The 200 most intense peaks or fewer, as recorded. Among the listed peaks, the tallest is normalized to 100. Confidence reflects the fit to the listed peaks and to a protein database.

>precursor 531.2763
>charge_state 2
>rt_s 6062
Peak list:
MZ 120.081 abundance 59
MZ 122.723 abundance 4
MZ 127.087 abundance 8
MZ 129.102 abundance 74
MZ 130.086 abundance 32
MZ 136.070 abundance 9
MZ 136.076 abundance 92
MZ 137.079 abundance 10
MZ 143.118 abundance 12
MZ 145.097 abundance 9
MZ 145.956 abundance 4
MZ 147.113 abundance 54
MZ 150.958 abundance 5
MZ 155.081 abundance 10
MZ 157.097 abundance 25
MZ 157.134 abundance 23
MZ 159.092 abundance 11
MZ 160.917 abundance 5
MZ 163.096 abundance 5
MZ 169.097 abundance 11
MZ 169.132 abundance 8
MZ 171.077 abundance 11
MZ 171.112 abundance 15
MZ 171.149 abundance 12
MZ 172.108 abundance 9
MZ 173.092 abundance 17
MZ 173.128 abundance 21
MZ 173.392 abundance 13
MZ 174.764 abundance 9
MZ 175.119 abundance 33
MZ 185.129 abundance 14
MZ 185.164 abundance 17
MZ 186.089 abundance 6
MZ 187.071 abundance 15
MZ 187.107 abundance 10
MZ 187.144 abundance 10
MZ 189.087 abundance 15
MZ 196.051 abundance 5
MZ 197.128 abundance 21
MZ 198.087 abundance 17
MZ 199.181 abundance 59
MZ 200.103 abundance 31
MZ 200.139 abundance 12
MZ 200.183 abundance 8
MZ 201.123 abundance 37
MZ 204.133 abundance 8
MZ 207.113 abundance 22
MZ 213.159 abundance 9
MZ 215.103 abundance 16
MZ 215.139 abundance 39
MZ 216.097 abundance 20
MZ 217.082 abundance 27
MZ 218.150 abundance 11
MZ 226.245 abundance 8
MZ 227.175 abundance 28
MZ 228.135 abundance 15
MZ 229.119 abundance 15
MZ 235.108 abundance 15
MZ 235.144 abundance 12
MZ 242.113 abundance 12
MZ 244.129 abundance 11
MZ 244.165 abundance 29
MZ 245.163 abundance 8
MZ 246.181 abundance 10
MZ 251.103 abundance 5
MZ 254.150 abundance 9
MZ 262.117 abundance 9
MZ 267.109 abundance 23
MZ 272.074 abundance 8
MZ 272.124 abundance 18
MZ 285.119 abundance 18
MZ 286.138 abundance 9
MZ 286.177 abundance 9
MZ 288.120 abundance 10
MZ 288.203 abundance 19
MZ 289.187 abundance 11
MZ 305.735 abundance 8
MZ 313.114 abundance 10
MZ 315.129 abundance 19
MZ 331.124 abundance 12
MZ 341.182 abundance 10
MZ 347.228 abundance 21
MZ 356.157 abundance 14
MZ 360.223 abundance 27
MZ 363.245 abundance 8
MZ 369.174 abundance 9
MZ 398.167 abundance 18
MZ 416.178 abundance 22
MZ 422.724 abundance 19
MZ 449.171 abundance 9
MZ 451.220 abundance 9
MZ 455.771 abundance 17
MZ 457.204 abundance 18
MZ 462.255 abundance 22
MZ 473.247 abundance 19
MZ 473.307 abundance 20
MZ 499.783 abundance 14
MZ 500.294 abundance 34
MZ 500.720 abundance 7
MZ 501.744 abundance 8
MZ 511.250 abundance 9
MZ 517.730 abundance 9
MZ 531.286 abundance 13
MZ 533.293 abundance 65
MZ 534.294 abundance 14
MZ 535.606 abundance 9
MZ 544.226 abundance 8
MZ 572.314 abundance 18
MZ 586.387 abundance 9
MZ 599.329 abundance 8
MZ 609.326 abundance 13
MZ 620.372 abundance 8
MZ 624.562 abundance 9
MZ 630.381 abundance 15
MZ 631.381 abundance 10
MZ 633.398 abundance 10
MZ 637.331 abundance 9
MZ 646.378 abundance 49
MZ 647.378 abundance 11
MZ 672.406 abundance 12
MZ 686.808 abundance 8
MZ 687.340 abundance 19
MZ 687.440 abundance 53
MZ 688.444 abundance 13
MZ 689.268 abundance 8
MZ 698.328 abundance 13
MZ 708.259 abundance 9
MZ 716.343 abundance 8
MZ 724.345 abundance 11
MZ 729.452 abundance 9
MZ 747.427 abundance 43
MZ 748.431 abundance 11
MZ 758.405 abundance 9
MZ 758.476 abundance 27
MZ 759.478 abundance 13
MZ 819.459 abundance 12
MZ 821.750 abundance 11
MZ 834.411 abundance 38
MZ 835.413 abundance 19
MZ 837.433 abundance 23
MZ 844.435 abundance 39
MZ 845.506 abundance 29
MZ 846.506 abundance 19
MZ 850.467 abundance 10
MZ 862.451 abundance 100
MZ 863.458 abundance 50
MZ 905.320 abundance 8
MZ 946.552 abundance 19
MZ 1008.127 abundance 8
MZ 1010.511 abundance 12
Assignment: [Carbamyl]-GVDTLADTVK
Chance of being right: 0.90
PTMs: carbamylation on the N-terminus
Chemical formula: C44H76N12O18
Calculated monoisotopic mass: 1060.5401 Da
Mass error: -1.9 ppm
Share of listed intensity explained: 28%
Precursor neutral mass: 1060.538 Da
Order not shown by the fragments: G1-V2
Fragment ions:
129.102,y1-H2O
130.086,y1-NH3
147.113,y1
172.108,a2
200.103,b2
246.181,y2
286.177,int TLA
288.120,int ADT
315.129,b3
347.228,y3
398.167,b4-H2O
416.178,b4
422.724,y8-H2O^2
462.255,y4
511.250,b5-H2O
533.293,y5
534.294,y5+i
646.378,y6
647.378,y6+i
747.427,y7
748.431,y7+i
844.435,y8-H2O
862.451,y8
863.458,y8+i

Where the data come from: Label-free metaproteomics of stool microbes from healthy volunteers and ulcerative colitis patients, run in parallel with 16S rRNA sequencing, to find proteins differing between the groups. A subset of samples was also enriched with a biotinylated fluorophosphonate probe to profile active serine hydrolases. Sample details: organism: human gut microbiota; material: fecal microbes (stool). Digestion enzyme: trypsin. Instrument: Orbitrap Fusion, HCD.